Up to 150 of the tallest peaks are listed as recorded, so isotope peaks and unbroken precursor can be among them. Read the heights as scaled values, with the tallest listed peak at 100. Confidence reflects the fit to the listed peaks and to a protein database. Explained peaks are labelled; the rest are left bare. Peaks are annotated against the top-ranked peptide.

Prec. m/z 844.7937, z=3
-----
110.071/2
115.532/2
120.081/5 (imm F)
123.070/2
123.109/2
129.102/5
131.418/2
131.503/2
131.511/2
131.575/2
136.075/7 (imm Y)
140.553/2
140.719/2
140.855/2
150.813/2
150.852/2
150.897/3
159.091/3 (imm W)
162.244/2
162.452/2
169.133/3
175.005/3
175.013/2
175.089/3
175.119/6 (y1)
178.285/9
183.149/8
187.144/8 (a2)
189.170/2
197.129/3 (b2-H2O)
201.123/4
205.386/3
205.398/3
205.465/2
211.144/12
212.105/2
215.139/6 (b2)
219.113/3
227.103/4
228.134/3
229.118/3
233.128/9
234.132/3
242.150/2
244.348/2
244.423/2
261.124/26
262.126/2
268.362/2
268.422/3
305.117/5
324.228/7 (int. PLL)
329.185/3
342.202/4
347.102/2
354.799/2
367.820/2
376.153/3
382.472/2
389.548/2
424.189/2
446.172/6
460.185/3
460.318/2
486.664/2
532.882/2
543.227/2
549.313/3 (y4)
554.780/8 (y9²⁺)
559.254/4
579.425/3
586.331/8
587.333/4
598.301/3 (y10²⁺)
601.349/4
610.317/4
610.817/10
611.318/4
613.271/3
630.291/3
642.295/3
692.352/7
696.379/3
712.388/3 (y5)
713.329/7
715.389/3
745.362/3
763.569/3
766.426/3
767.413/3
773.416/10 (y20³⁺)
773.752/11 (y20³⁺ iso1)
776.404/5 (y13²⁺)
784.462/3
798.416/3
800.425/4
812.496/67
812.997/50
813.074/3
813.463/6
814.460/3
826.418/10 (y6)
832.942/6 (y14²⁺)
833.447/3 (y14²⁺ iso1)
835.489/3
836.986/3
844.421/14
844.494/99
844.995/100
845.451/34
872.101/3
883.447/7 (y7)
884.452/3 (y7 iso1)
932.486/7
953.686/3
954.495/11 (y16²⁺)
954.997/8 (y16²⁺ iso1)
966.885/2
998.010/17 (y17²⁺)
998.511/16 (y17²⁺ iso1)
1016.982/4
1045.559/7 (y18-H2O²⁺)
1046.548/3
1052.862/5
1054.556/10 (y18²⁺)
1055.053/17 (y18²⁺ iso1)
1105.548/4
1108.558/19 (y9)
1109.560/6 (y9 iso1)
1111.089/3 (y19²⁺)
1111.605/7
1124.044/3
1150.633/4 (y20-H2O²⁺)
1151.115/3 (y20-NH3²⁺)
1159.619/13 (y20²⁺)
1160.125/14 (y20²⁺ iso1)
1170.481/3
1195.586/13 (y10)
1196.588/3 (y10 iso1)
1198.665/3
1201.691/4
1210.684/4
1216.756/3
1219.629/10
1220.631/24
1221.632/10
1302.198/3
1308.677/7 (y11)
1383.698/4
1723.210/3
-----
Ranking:
1. LTPLLSGWLDKLSPQGNYVFQR - 99%
Modified residues: none
Monoisotopic mass: 2531.3536 Da
Precursor mass error: +2.2 ppm
Matched intensity: 27%
Source protein: Arf-GAP with Rho-GAP domain, ANK repeat and PH domain-containing protein 3 (ARAP3, Q8WWN8)
Protein positions: 286-307
Species: Homo sapiens

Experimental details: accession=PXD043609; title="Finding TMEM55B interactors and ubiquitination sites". This one is from Homo sapiens. The sample: strain: U2OS; material: cells; genotype: overexpression of TMEM55B-GFP; extract: GFP immunoprecipitation, gel bands. enzyme=trypsin. Fragmentation by HCD; spectra measured on Orbitrap Fusion Lumos.